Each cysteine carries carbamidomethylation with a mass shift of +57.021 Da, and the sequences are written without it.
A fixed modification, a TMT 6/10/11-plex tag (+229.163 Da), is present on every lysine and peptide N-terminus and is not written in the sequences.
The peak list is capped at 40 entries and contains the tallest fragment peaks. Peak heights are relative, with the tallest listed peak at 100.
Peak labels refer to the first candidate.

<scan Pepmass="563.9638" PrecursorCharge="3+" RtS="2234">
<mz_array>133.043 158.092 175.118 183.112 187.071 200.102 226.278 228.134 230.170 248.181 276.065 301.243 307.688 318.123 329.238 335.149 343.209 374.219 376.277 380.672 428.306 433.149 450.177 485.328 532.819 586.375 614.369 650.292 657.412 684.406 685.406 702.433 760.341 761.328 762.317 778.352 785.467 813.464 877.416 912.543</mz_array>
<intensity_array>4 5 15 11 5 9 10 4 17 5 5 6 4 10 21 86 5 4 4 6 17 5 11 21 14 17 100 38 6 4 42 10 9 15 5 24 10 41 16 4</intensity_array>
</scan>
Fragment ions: 133.04: Imm-C(cam), 158.09: y1-NH3, 175.12: y1, 187.07: int. GE, 200.10: int. AQ, 228.13: int. QV, 230.17: intact tag, 276.07: int. DC, 301.24: a1, 318.12: y2-NH3, 329.24: b1, 335.15: y2, 380.67: y6-H2O^2, 428.31: b2, 433.15: y3-NH3, 450.18: y3, 485.33: b3, 586.38: a4, 614.37: b4, 650.29: y5, 657.41: a5, 685.41: b5, 760.34: y6-H2O, 761.33: y6-NH3, 778.35: y6, 785.47: a6, 813.46: b6, 877.42: y7
Peptide: VVGEAQVQSLDCR 99%
Modifications: only the fixed ones | Calculated mass: 1688.8719 Da | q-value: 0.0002 | Protein match: Interferon regulatory factor 9 (IRF9, Q00978)

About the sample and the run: In terms of species, the sample is from Homo sapiens. Sample conditions: strain: SaOS-2; material: osteosarcoma cells; tmt mix: MST4 overexpression and empty vector control, three replicates each. The peptides result from digestion with trypsin. Note that the data were acquired on Orbitrap Fusion with HCD fragmentation.